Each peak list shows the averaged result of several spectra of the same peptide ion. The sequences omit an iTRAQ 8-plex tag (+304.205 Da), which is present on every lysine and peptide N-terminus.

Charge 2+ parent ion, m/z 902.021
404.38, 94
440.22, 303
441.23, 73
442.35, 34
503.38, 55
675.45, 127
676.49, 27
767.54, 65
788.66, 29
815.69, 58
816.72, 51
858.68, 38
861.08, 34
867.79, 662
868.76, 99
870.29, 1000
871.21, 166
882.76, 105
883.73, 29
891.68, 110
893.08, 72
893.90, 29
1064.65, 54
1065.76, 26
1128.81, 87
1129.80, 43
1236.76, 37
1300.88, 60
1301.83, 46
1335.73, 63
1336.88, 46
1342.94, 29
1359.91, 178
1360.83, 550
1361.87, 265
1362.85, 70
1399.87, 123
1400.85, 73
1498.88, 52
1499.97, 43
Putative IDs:
1) VVGDLM[+15.9949]TPSPLVVR | probable
Formula: C73[13C]7H139N20[15N]O23S
Theoretical neutral mass: 1802.0279 Da
Matched intensity: 18%
Backbone bonds with an ion: 5 of 13
Organism: Arabidopsis thaliana
Order not shown by the fragments: G3-D4, M6-T7, P8-R14
Matched peaks:
* 404.38 = b1
* 503.38 = b2
* 675.45 = b4
* 676.49 = b4 isotope
* 767.54 = y7
* 788.66 = b5
* 893.08 = precursor-18^2
* 1128.81 = y10
* 1129.80 = y10 isotope
* 1300.88 = y12
* 1301.83 = y12 isotope
* 1399.87 = y13
* 1400.85 = y13 isotope

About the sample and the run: The sample derives from Arabidopsis thaliana. Tandem mass spectra were obtained by CID. Fragment m/z values are accurate only to about 0.5.